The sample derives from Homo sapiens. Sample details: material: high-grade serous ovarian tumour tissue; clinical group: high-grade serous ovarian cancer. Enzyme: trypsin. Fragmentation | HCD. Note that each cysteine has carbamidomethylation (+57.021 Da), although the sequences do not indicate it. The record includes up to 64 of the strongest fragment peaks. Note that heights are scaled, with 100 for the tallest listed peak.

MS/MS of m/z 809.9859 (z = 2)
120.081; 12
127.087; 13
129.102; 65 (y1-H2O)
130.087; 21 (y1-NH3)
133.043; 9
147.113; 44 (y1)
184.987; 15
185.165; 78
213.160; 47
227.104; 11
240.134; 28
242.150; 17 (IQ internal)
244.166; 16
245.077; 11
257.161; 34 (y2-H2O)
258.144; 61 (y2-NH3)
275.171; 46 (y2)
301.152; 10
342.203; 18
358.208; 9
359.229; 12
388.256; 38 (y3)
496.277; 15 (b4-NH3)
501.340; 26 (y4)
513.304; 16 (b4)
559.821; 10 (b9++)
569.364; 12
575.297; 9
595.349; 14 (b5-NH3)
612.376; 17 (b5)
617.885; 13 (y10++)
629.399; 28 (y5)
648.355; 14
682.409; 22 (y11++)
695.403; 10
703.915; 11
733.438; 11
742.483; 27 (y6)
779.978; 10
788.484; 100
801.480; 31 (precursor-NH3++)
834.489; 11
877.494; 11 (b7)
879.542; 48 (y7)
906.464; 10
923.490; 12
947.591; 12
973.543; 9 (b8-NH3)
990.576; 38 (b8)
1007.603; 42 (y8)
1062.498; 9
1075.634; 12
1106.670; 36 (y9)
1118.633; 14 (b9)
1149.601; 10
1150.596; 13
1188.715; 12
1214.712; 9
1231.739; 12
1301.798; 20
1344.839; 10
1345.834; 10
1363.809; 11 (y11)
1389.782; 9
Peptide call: (carb)-VIEKVQHIQLLQK (confident)
Mods: carbamylation on the N-terminus
Error: +0.4 ppm
Explained intensity: 54%
Cleavages seen: 11 of 12
Residues whose order the peaks leave open: V1-I2